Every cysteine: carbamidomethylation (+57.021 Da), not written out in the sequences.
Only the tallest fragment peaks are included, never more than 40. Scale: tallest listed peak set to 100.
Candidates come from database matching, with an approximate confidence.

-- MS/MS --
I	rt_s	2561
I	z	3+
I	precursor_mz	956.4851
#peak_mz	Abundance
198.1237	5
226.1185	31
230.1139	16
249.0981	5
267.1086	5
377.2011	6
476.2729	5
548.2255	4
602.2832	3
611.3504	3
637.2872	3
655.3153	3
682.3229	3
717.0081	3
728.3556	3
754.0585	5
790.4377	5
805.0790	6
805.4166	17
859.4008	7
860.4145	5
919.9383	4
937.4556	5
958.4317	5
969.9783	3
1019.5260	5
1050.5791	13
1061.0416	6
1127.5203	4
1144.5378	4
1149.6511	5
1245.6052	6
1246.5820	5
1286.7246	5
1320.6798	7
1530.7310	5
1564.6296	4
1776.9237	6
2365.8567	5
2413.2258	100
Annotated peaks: {"377.20": "y3+ +TEK", "476.27": "y4+ +V", "790.44": "y7+ +SQV", "1050.58": "y9+ +FI", "1149.65": "y10+ +V", "1286.72": "y11+ +H", "1776.92": "y15+", "2413.23": "y21+", "230.11": "b2+ +TQ", "198.12": "QP-CO internal", "226.12": "QP internal"}
Candidates:
  TQPQPGPEQQPQQHHVFISQVVTEK, 90%
Modified residues: none | Chemical formula: C126H195N37O40 | Calculated mass: 2866.4362 Da | Mass error: -1.0 ppm | Explained intensity: 58% | Backbone bonds with an ion: 9 of 24 | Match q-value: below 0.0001 | Measured neutral mass: 2866.433 Da

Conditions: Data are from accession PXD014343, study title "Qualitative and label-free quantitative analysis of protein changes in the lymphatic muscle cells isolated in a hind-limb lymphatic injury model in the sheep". organism=Ovis aries. Primary lymphatic muscle cells (passages 5-7) lysed in 8 M urea/2% SDS/ammonium bicarbonate, sonicated, reduced, alkylated, trypsin digested; label-free LC-MS/MS on Q Exactive Plus (spectral counting and MS1 area). Experimental condition: material: primary lymphatic muscle cells (cultured); medium: DMEM high glucose with 10% fetal bovine serum; pooling: cells pooled from three sheep by leg of origin. Protease: trypsin.